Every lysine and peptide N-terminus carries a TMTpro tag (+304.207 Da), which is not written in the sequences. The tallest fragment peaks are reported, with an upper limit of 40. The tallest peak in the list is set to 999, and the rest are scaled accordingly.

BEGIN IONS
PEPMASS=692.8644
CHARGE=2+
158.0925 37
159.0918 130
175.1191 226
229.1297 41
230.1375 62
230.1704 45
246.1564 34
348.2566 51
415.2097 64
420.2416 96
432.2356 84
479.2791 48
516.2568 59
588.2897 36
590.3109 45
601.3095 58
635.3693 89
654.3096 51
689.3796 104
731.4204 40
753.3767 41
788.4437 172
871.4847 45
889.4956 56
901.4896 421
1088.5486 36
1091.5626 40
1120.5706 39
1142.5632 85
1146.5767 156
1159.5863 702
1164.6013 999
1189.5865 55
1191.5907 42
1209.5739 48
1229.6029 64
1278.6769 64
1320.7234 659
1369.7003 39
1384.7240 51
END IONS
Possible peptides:
1) DSM[+15.9949]VVTWAR (confidence 99%)
Mods: oxidation on M3 | Mass error: +0.1 ppm | Bonds covered: 6 of 8 | Source protein: Titin (TTN, Q8WZ42) | Species: Homo sapiens | Neutral mass: 1383.714 Da
Annotated peaks: 175.12 y1; 246.16 y2; 432.24 y3; 731.42 y6; 420.24 b1; 654.31 b3; 753.38 b4; 158.09 y1-NH3; 229.13 y2-NH3; 415.21 y3-NH3; 516.26 y4-NH3; 901.49 y8-CH4SO; 590.31 b3-CH4SO; 689.38 b4-CH4SO; 788.44 b5-CH4SO; 889.50 b6-CH4SO; 479.28 a2; 1384.72 prec; 159.09 Imm-W

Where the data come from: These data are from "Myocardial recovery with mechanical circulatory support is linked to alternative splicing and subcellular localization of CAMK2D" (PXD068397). The sample under study is from Homo sapiens. Proteins were subjected to digestion with trypsin. The peptides were measured on Q Exactive HF-X. Charge deconvolution was applied to those fragments whose charge was readable.